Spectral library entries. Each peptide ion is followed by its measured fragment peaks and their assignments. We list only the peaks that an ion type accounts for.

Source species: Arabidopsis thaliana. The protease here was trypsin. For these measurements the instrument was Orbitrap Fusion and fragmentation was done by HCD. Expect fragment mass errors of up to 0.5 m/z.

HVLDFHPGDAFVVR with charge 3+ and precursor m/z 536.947
209.27	34 (a2)
237.16	33 (b2)
257.16	9 (y2-NH3)
274.19	7 (y2)
430.84	31 (y8^2+)
465.26	17 (b4)
490.42	9 (y9-H2O^2+)
499.21	16 (y9^2+)
520.41	10 (y4)
584.45	11 (a5)
591.48	24 (y5)
592.45	11 (y5 isotope)
612.41	35 (b5)
613.47	9 (b5 isotope)
687.05	13 (y12^2+)
706.49	15 (y6)
721.50	11 (a6)
749.55	11 (b6)
763.57	34 (y7)
764.51	17 (y7 isotope)
860.69	100 (y8)
861.66	51 (y8 isotope)
997.62	3 (y9)
Confidence: 0.99

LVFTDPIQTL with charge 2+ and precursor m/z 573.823
213.18	83 (b2)
215.20	21 (y2-H2O)
233.18	100 (y2)
342.24	7 (b3-H2O)
360.28	17 (b3)
361.23	20 (y3)
457.25	7 (y4-NH3)
461.33	26 (b4)
462.41	8 (b4 isotope)
553.33	26 (y5-H2O)
558.33	22 (b5-H2O)
559.29	9 (b5-H2O isotope)
571.43	21 (y5)
576.41	36 (b5)
577.34	10 (b5 isotope)
673.39	31 (b6)
674.37	12 (b6 isotope)
768.44	10 (b7-H2O)
786.52	22 (b7)
916.47	13 (y8-H2O)
Confidence: 0.99

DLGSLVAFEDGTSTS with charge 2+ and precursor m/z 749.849
201.15	100 (a2)
207.08	42 (y2)
229.14	82 (b2)
258.15	51 (a3)
286.20	36 (b3)
355.22	96 (b4-H2O)
356.17	25 (b4-H2O isotope)
373.25	52 (b4)
458.26	27 (a5)
486.32	54 (b5)
567.35	43 (y6 or b6-H2O)
585.34	46 (b6)
638.43	22 (b7-H2O)
656.38	48 (b7)
657.41	23 (b7 isotope)
696.35	26 (y7)
785.46	23 (b8-H2O)
Confidence: 0.99